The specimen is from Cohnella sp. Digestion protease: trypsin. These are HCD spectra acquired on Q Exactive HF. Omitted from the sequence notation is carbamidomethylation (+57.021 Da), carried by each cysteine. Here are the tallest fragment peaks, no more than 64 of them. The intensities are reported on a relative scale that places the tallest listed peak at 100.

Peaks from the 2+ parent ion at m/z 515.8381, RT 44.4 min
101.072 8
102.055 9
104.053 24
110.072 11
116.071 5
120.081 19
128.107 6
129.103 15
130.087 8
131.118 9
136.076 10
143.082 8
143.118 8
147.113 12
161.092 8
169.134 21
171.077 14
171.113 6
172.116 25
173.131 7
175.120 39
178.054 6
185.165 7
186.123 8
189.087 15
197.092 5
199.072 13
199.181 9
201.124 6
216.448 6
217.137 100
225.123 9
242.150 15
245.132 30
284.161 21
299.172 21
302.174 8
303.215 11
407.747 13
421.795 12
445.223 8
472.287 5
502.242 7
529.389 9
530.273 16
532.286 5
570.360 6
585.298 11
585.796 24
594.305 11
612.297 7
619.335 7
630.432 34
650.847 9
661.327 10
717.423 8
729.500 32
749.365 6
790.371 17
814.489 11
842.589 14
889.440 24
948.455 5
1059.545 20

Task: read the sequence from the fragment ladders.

With m/z 515.8381 and charge 2+, the precursor has a neutral mass of 1029.662 Da.

y series, read from the C-terminus, starting from water plus a proton (19.018):
y1 175.120: +156.102 = R
y2 303.215: +128.095 = K
y4 529.389: +226.174 = tentatively L/I + L/I
y5 630.432: +101.043 = T
y6 729.500: +99.068 = V
y7 842.589: +113.089 = L/I
What is left from the last y ion to MH+: 188.08 = a gap that fits G + M, or S + T (order open)

b series from the N-terminal end, starting value H+ (1.007):
b2 189.087: +188.080 = a gap that fits G + M, or S + T (order open)
b3 302.174: +113.087 = L/I

So far the sequence reads [188.080]LVT[226.174]KR, with masses in place of the unread parts. L = Leu or Ile.

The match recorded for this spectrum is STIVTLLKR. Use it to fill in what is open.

The gap of 188.080 is ST, calculated 188.080.
The gap of 226.174 is LL, calculated 226.168.
The whole peptide comes to 1029.655 Da, against 1029.662 measured.

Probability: 0.99
Annotated peaks:
175.120  y1
630.432  y5
729.500  y6
284.161  b3-H2O
189.087  b2
171.077  b2-H2O
842.589  y7
421.795  y7 2+
303.215  y2
529.389  y4
302.174  b3
161.092  a2